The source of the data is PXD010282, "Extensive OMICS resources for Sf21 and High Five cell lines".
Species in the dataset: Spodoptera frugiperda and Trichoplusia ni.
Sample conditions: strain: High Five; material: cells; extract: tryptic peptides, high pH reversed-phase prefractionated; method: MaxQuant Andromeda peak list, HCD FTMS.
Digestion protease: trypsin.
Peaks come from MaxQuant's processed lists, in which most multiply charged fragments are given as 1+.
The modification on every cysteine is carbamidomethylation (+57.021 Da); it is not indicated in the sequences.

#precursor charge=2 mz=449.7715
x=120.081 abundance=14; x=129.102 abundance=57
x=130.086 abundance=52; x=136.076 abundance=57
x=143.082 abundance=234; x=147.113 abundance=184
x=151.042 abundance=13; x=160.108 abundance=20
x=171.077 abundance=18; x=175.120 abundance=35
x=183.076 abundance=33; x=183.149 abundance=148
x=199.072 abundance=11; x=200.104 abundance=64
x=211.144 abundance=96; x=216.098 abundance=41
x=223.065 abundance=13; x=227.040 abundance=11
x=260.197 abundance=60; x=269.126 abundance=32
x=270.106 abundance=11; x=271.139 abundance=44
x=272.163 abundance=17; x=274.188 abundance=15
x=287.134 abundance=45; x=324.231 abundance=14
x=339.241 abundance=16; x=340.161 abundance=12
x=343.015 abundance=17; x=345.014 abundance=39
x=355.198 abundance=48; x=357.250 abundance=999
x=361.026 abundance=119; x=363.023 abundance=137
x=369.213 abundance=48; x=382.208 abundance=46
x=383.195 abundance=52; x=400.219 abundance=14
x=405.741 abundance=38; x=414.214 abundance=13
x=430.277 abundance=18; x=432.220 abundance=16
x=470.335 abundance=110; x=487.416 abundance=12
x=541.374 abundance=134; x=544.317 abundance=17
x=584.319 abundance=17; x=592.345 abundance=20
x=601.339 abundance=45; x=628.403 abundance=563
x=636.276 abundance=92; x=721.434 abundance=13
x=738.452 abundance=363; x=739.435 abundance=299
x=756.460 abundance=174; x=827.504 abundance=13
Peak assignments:
  147.113 y1
  260.197 y2
  357.250 y3
  470.335 y4
  541.374 y5
  628.403 y6
  756.460 y7
  827.504 y8
  143.082 b2
  271.139 b3
  129.102 y1-H2O
  130.086 y1-NH3
  339.241 y3-H2O
  738.452 y7-H2O
  739.435 y7-NH3
  405.741 y8-NH3++
  340.161 b4-H2O
  183.149 int(LP-CO)
  200.104 int(AQ)
  211.144 int(LP)
  216.098 int(QS)
  269.126 int(AQS-H2O)
  272.163 int(SAL)
  287.134 int(AQS)
  324.231 int(LPI)
  369.213 int(SALP)
  400.219 int(QSAL)
Suggested sequence: AAQSALPIK
ID confidence: firm
Formula: C40H71N11O12 | Theoretical neutral mass: 897.5284 Da | Precursor mass error: +0.1 ppm | Share of listed intensity explained: 80% | Cleavages seen: 8 of 8 | Protein: Tripeptidyl-peptidase 2 (LOC113501996, A0A7E5WG84) | Protein positions: 1318-1326 | Taxon: Trichoplusia ni | Precursor neutral mass: 897.528 Da